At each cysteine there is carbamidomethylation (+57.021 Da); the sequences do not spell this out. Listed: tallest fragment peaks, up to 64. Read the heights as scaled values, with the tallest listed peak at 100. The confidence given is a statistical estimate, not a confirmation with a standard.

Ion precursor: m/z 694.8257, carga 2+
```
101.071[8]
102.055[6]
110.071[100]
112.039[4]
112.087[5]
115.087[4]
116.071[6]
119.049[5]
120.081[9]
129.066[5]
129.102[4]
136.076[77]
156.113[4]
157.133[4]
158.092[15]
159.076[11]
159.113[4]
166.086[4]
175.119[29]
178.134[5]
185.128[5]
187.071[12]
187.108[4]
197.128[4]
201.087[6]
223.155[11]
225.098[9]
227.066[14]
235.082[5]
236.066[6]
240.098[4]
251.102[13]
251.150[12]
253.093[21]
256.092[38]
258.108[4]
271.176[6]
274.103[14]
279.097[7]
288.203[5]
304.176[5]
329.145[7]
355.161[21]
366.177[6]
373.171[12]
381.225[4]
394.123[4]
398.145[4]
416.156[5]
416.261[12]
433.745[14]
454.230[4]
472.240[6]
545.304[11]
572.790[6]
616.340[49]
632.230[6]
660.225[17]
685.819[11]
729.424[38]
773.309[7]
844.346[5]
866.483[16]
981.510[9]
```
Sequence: [Acetyl]-SDYDHLAEQLR
ID confidence: almost certain, 99%
PTMs: acetylation on the N-terminus
Calculated monoisotopic mass: 1387.6368 Da
Error: +0.0 ppm
Cleavages seen: 9 of 10
Protein's organism: Brugia malayi
Order taken from the database: S1-D2
Interpreted peaks: 175.119 (y1); 288.203 (y2); 416.261 (y3); 545.304 (y4); 616.340 (y5); 729.424 (y6); 866.483 (y7); 433.745 (y7++); 981.510 (y8); 572.790 (y9++); 660.225 (b5); 773.309 (b6); 844.346 (b7); 158.092 (y1-NH3); 271.176 (y2-NH3); 227.066 (b2-H2O); 102.055 (a1); 632.230 (a5); 685.819 (p-H2O++); 157.133 (internal LA-CO); 185.128 (internal LA); 201.087 (internal AE); 223.155 (internal HL-CO); 225.098 (internal DH-CO); 240.098 (internal EQ-H2O); 251.102 (internal DY-CO); 251.150 (internal HL); 253.093 (internal DH); 258.108 (internal EQ); 279.097 (internal DY); 329.145 (internal AEQ); 366.177 (internal DHL); 394.123 (internal DYD); 416.156 (internal YDH); 101.071 (immonium Q); 110.071 (immonium H); 112.087 (immonium R-NH3); 136.076 (immonium Y)

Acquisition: The sample comes from Brugia malayi. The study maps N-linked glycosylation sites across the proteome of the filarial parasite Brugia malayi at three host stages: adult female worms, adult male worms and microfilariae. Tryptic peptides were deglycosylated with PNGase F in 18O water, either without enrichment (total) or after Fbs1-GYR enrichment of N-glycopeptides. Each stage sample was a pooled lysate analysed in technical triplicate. Proteins were subjected to digestion with trypsin. Acquired on Q Exactive with HCD.